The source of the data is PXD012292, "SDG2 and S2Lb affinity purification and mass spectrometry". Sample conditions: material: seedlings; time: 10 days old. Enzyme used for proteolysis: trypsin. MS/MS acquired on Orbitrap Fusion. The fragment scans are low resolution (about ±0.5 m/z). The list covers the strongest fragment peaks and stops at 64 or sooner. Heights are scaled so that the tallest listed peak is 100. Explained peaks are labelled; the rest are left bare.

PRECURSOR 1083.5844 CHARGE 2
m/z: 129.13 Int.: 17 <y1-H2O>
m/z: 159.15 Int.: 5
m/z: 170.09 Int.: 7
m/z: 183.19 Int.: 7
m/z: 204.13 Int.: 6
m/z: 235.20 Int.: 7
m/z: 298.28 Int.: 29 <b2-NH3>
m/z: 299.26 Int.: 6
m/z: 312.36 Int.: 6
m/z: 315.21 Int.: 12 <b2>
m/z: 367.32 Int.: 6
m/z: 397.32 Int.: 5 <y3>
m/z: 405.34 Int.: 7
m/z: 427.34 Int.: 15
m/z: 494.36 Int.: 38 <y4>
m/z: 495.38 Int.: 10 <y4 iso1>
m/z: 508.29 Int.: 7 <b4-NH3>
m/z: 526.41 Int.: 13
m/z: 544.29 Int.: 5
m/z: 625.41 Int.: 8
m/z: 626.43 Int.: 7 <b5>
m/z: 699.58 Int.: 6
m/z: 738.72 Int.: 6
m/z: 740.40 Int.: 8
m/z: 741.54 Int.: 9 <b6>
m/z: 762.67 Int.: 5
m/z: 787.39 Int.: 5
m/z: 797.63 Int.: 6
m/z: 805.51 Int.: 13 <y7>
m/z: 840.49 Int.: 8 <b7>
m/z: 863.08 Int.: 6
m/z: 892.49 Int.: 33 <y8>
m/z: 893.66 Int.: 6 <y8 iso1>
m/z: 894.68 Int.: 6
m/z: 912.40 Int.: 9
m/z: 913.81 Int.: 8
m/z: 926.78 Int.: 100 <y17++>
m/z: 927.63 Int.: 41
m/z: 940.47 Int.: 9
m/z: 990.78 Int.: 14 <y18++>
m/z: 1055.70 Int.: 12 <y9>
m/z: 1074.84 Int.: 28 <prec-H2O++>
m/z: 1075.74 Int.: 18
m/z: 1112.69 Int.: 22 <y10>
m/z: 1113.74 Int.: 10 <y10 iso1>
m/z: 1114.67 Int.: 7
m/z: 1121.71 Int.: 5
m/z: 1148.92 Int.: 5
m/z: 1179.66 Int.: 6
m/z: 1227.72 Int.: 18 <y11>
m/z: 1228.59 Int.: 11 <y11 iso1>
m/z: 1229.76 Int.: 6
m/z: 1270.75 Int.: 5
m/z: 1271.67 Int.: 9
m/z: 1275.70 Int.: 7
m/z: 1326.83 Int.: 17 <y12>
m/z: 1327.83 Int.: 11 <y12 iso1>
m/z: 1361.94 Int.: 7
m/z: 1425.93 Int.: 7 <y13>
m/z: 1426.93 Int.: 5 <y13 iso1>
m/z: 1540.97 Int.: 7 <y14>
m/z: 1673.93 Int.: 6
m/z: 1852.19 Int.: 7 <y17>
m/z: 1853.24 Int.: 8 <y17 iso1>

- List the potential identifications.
  WKPLTDVVDGYSPTLPHLK [near certain, 99%]

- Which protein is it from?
  Ferredoxin-dependent glutamate synthase 1, chloroplastic/mitochondrial (GLU1, Q9ZNZ7), residues 1012 to 1030; number of other genes with the same peptide: 3.

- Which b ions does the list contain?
  b2, b5, b6 and b7.

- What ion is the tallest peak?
  The m/z 926.78 peak is y17++, meaning the last 17 residues (PLTDVVDGYSPTLPHLK), charge 2+.